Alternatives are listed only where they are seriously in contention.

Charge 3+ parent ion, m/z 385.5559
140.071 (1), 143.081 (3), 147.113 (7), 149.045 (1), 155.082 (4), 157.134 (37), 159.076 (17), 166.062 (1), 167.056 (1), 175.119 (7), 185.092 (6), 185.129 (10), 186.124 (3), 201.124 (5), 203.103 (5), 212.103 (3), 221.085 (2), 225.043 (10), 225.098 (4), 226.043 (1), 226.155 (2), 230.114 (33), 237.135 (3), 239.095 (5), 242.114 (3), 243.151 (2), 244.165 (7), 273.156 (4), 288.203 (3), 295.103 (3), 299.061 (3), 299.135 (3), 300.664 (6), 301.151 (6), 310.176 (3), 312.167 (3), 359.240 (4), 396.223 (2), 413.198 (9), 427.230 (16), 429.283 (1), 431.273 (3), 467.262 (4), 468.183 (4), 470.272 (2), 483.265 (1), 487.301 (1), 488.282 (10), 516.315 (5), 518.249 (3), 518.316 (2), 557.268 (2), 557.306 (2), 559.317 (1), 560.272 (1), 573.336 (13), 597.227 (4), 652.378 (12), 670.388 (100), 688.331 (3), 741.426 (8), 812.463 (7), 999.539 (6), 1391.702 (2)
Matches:
1. ALSAAAPGSGKPK	99%
Mods: none
Theoretical neutral mass: 1153.6455 Da
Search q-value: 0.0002
Taxon: Mus musculus
Precursor neutral mass: 1153.646 Da
Order not fixed by the main ion series: A1-L2, S3-A4, G10-K11
Peak assignments:
140.071 1 none
143.081 3 internal-AA
147.113 7 y(1)
149.045 1 none
155.082 4 internal-PG
157.134 37 a(2)
159.076 17 internal-SA
166.062 1 none
167.056 1 none
175.119 7 none
185.092 6 none
185.129 10 b(2)
186.124 3 internal-GK
201.124 5 internal-LS
203.103 5 none
212.103 3 internal-SAA-18
221.085 2 none
225.043 10 none
225.098 4 none
226.043 1 none
226.155 2 y(2)-18
230.114 33 internal-SAA
237.135 3 none
239.095 5 none
242.114 3 internal-PGS
243.151 2 none
244.165 7 y(2)
273.156 4 internal-SGK
288.203 3 none
295.103 3 none
299.061 3 none
299.135 3 internal-PGSG
300.664 6 none
301.151 6 internal-SAAA
310.176 3 none
312.167 3 none
359.240 4 none
396.223 2 b(5)-18
413.198 9 none
427.230 16 internal-PGSGK
429.283 1 y(4)
431.273 3 none
467.262 4 b(6)-18
468.183 4 none
470.272 2 none
483.265 1 none
487.301 1 none
488.282 10 none
516.315 5 y(5)
518.249 3 none
518.316 2 none
557.268 2 none
557.306 2 none
559.317 1 none
560.272 1 none
573.336 13 y(6)
597.227 4 none
652.378 12 y(7)-18
670.388 100 y(7)
688.331 3 none
741.426 8 y(8)
812.463 7 y(9)
999.539 6 none
1391.702 2 none

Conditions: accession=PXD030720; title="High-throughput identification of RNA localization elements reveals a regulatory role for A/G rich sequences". Sample origin: Mus musculus. The sample: material: RNA pull-down eluate from differentiated neuronal cell lysate; extract: desthiobiotinylated RNA affinity purification. Proteins were digested with trypsin. The instrument used was Q Exactive HF. Fragments with a clear isotope pattern were recalculated as singly charged ions.